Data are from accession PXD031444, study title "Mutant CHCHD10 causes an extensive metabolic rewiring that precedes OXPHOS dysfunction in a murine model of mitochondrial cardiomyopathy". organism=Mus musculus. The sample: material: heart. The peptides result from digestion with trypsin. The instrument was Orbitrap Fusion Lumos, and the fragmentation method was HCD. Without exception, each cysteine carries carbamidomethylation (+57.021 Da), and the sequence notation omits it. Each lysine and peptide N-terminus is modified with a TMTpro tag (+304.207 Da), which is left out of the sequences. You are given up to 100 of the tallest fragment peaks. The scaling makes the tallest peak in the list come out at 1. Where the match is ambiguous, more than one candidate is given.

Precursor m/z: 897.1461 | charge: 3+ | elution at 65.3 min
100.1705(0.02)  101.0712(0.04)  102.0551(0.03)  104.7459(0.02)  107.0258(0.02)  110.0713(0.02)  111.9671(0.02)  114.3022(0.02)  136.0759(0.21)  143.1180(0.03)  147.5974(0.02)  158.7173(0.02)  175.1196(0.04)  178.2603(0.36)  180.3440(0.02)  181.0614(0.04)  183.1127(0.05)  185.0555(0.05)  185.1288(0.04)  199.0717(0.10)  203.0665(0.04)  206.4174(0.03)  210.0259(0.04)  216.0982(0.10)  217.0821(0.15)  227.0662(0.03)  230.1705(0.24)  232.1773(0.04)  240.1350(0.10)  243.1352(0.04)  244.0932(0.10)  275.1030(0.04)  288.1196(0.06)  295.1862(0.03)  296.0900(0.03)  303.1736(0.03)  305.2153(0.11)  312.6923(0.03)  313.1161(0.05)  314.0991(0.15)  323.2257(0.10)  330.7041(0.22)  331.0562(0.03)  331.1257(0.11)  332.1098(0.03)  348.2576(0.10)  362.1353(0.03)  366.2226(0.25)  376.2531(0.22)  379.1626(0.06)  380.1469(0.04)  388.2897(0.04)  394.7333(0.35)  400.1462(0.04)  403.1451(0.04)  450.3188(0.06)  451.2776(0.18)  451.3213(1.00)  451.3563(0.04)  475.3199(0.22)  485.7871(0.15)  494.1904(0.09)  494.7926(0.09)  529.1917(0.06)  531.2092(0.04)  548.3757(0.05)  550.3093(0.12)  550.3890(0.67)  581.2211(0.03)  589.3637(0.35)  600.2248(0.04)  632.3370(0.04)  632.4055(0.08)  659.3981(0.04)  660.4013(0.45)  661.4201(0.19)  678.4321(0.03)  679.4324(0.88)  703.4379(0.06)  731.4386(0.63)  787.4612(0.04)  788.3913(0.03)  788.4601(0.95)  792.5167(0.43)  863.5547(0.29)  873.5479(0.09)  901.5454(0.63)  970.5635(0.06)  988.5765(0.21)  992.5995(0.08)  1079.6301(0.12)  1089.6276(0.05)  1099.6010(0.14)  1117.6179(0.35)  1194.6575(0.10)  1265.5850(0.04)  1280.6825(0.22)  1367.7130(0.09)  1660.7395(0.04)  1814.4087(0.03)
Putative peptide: AVNAAGLSEYSQDSEAIEVK (prob. 99%)
Modified residues: only the fixed ones | Chemical formula: C104[13C]14H191N25[15N]4O41 | Calculated mass: 2688.4103 Da | Mass error: +2.3 ppm | Bond coverage: 19 of 19 | Protein: Myomesin-1 (Myom1, Q62234) | Protein positions: 793-812 | Precursor neutral mass: 2688.416 Da | Residues the ladder does not order: none
Ions assigned: imm(Q) at 101.0712; imm(E) at 102.0551; imm(Y) at 136.0759; int(DS-H2O) at 185.0555; int(AI) at 185.1288; int(SE-H2O) at 199.0717; int(DS) at 203.0665; int(SQ) at 216.0982; int(SE) at 217.0821; int(IE) at 243.1352; int(QD) at 244.0932; int(SEA) at 288.1196; tag ion at 305.2153; int(SQD-H2O) at 313.1161; int(DSE-H2O) at 314.0991; int(SQD) at 331.1257; int(DSE) at 332.1098; a(1) at 348.2576; int(SEY-H2O) at 362.1353; b(1) at 376.2531; int(YSQ) at 379.1626; int(SEY) at 380.1469; int(DSEA) at 403.1451; y(1) at 451.3213; b(2) at 475.3199; int(YSQD) at 494.1904; y(2) at 550.3890; b(3) at 589.3637; a(4) at 632.4055; b(4) at 660.4013; y(3)-H2O at 661.4201; y(3) at 679.4324; b(5) at 731.4386; b(6) at 788.4601; y(4) at 792.5167; y(5) at 863.5547; a(7) at 873.5479; b(7) at 901.5454; b(8)-H2O at 970.5635; b(8) at 988.5765; y(6) at 992.5995; y(7) at 1079.6301; a(9) at 1089.6276; b(9)-H2O at 1099.6010; b(9) at 1117.6179; y(8) at 1194.6575; b(10) at 1280.6825; b(11) at 1367.7130